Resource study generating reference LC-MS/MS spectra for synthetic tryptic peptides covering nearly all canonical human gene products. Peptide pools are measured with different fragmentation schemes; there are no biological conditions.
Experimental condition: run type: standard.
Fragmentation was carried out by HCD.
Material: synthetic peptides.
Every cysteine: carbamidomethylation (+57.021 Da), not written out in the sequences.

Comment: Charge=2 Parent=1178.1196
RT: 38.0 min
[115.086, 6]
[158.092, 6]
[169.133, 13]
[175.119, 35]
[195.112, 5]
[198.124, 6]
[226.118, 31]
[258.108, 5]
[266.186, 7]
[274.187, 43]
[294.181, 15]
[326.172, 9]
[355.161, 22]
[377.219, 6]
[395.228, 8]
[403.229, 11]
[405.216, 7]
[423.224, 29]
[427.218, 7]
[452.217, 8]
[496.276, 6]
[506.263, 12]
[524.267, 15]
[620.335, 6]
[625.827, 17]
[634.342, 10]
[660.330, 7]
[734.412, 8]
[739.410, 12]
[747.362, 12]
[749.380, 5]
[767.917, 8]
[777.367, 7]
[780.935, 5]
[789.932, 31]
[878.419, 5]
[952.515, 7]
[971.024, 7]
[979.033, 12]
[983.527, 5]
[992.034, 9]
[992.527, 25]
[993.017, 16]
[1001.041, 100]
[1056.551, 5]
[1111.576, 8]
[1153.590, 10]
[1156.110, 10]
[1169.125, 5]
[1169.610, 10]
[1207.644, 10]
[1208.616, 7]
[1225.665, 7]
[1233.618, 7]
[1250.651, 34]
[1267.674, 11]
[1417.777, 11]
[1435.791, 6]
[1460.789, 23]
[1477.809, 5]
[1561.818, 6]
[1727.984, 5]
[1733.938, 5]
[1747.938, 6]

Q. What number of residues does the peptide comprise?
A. 22 residues in total.

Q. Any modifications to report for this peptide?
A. No, nothing to report.

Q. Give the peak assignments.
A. 158.092 [y1-NH3], 175.119 [y1], 195.112 [int PP], 198.124 [a2], 226.118 [b2], 258.108 [int QE], 274.187 [y2], 294.181 [int PPV], 326.172 [int PVE], 355.161 [b3], 403.229 [y3], 423.224 [int EPPV], 427.218 [int PVET], 452.217 [b4], 524.267 [int PPVET], 625.827 [y12-NH3++], 634.342 [y12++], 660.330 [y6], 739.410 [y14++], 747.362 [y7], 789.932 [y15++], 878.419 [b8], 952.515 [y18++], 992.034 [y19-H2O++], 992.527 [y19-NH3++], 1001.041 [y19++], 1056.551 [y10-NH3], 1153.590 [y11-NH3], 1169.610 [prec-NH3++], 1250.651 [y12-NH3], 1267.674 [y12], 1460.789 [y14-NH3], 1477.809 [y14], 1561.818 [y15-NH3]

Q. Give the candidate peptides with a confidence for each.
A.
- PQEPPVETPLPPGLRSAGEEVR (prob. 99%)

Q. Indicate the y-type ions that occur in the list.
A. y1, y2, y3, y6, y7, y12, y14, y15, y18 and y19.

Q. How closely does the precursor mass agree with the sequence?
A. The calculated value is m/z 1178.1188, and the resulting error is +0.7 ppm.

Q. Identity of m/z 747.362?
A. The ion y7 accounts for m/z 747.362: the last 7 residues (SAGEEVR), charge 1+.

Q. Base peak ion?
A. Identity of m/z 1001.041: y19++ - the last 19 residues (PPVETPLPPGLRSAGEEVR), charge 2+.